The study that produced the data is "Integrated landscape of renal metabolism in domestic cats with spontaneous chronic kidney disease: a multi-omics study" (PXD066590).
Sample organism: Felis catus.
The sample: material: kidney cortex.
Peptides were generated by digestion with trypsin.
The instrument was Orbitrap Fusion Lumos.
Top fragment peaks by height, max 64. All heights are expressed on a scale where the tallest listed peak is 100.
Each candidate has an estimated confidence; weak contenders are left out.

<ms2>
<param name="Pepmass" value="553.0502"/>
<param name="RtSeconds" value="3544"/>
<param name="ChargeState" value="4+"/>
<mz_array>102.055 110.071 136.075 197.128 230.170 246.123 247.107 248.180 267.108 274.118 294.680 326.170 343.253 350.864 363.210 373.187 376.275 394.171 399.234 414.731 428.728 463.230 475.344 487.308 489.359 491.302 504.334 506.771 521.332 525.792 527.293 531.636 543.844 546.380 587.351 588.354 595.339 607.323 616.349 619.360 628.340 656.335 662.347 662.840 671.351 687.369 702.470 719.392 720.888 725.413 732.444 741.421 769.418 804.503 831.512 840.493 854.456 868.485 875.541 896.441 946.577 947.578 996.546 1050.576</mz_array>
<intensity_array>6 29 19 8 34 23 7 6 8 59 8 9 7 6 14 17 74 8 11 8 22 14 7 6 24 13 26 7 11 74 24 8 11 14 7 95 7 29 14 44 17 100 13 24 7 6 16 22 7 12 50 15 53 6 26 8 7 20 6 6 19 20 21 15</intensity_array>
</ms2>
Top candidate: RELQELVQYPVEHPDK[TMT6plex]
Match confidence: 99%
Formula: C96[13C]4H158N25[15N]O30; Bond coverage: 12 of 15; Source protein: Transitional endoplasmic reticulum ATPase (VCP, A0ABI7XMA1); Measured neutral mass: 2208.172 Da; Residues the ladder does not order: R1-L3, P10-V11
Peaks accounted for: b5 656.34, y3 588.35, y1 376.28, y7 2+ 525.79, b6 769.42, tag ion 230.17, immonium H 110.07, y8 2+ 607.32, y9-NH3 2+ 662.84, b4 527.29, b8 996.55, b7 868.49, immonium Y 136.08, a5 628.34, y7 1050.58, a6 741.42, y4 2+ 363.21, internal PVEH 463.23, y2 491.30, y9-H2O 2+ 662.35, y4 725.41, b3 399.23, internal PVE 326.17, a7 840.49, internal PV 197.13, y3 2+ 294.68, internal EH 267.11, y5 854.46, y9 2+ 671.35, y10 2+ 720.89, y7 3+ 350.86, immonium E 102.06